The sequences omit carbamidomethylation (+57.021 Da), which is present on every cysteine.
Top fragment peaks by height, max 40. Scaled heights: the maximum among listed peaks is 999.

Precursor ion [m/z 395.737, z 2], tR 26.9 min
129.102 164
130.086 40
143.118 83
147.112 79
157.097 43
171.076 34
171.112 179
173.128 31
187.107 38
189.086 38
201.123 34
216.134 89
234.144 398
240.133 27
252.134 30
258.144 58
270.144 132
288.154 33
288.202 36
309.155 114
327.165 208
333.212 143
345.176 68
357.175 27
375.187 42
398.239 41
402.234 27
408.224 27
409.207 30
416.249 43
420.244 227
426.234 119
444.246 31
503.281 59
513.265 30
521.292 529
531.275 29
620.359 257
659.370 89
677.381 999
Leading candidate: LGVTSVSK
Reliability: 0.99
Modified residues: none | Molecular formula: C34H63N9O12 | Bonds covered: 7 of 7 | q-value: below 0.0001 | Protein: Titin (Ttn, A2ASS6) | Taxon: Mus musculus | Observed mass: 789.459 Da
Matched peaks: y1+ +K at 147.112 | y2+ +S at 234.144 | y3+ +V at 333.212 | y4+ +S at 420.244 | y5+ +T at 521.292 | y6+ +V at 620.359 | y7+ +G at 677.381 | b2+ +LG at 171.112 | y1-H2O+ at 129.102 | y1-NH3+ at 130.086 | y2-H2O+ at 216.134 | y4-H2O+ at 402.234 | y5-H2O+ at 503.281 | y7-H2O+ at 659.370 | a2+ at 143.118 | int(GV) at 157.097 | int(TS-H2O) at 171.076 | int(VT-CO) at 173.128 | int(SV) at 187.107 | int(TS) at 189.086 | int(VT) at 201.123 | int(GVT-H2O) at 240.133 | int(GVT) at 258.144 | int(VTS-H2O) at 270.144 | int(VTS) at 288.154 | int(GVTS) at 345.176 | int(TSVS) at 375.187

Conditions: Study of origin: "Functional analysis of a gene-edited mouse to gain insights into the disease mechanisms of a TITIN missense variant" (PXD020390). Material from Mus musculus was analysed. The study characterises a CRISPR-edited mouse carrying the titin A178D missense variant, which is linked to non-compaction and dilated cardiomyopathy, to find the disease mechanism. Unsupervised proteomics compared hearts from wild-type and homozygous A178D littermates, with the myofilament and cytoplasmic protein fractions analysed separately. Sample conditions: material: heart. Cleaved with trypsin. Instrument for these spectra: Q Exactive.